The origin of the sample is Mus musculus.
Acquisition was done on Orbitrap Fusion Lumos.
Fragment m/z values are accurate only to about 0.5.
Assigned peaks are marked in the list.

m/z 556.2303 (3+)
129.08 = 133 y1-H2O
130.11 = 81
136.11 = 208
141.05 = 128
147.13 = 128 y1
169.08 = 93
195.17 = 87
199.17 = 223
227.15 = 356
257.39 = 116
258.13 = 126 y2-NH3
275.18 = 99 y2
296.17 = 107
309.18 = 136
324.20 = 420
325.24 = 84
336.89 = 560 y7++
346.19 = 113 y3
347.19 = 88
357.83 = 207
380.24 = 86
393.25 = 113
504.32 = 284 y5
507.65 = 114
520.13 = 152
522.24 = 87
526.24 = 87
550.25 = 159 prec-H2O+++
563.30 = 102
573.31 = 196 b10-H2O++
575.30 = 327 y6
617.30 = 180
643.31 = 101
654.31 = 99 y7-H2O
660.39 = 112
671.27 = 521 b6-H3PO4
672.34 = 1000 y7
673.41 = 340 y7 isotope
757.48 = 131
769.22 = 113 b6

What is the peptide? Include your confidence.
T(+79.97)PS(+79.97)PPEPEPAGTAQK
P(correct): 0.99